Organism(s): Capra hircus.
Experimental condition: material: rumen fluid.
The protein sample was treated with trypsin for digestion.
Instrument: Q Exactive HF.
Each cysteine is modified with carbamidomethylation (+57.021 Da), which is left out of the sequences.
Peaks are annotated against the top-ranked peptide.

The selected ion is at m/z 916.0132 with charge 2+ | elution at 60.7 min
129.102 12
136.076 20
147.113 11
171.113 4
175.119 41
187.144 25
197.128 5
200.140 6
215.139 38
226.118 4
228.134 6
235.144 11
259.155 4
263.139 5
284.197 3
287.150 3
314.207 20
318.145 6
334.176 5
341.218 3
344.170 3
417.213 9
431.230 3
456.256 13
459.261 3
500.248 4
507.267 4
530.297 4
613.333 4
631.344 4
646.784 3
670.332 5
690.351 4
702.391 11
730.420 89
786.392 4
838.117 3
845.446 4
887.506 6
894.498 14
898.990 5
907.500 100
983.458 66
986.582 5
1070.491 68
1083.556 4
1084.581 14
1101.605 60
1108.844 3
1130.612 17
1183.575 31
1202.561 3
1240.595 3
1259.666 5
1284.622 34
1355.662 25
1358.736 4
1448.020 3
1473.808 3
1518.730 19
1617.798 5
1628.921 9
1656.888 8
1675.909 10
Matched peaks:
mz,ion
171.113,int GL
175.119,y1
200.140,int LN-CO
228.134,int LN
284.197,int GLL
287.150,b2-NH3
341.218,int LLN
344.170,b3-NH3
456.256,y4-NH3
730.420,y7
845.446,y8
887.506,b8
907.500,precursor-NH3 2+
986.582,b9
1084.581,b10-NH3
1101.605,b10
1130.612,y11
1259.666,b12
1358.736,b13
1656.888,b16
Best hit: RFGLLNSVVDTGVNLAR - 0.90
Formula: C80H135N25O24
Calculated mass: 1830.0112 Da
Precursor mass error: +0.4 ppm
Intensity explained: 42%
Neutral mass: 1830.012 Da